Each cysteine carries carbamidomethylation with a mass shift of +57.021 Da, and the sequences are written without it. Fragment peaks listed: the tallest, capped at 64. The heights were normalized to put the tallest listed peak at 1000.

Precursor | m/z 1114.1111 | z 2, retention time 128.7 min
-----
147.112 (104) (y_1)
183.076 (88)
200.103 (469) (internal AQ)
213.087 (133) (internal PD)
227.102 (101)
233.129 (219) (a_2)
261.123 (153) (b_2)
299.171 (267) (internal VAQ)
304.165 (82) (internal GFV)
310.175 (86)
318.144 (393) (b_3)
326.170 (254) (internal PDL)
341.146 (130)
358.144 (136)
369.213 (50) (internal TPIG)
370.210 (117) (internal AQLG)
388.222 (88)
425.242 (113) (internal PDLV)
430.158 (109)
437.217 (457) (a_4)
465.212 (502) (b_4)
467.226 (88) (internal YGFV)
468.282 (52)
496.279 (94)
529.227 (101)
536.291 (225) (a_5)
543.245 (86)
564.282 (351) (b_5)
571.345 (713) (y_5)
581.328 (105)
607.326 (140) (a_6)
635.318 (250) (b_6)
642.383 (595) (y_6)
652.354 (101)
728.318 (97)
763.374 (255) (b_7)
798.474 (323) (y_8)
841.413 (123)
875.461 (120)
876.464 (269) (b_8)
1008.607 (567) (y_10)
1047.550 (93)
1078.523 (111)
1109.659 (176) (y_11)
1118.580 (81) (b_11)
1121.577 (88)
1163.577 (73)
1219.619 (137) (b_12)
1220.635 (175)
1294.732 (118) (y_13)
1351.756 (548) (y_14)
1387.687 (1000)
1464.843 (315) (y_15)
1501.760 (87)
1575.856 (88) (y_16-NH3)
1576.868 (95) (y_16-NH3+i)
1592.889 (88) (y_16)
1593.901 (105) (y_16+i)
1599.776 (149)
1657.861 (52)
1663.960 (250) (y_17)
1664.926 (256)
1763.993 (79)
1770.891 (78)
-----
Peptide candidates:
1. PYGFVAQLGGQTPIGVAPDLVK (confidence 0.99)
Modified residues: none
Calculated mass: 2226.2049 Da
Error: +1.3 ppm
Intensity explained: 70%
Measured neutral mass: 2226.208 Da

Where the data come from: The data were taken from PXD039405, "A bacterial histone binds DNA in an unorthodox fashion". The sample: organism: Bdellovibrio bacteriovorus; material: cells; extract: whole cell extract; method: Q Exactive, HCD, 120 min gradient. The proteins were cleaved with trypsin. The spectra were recorded with HCD fragmentation.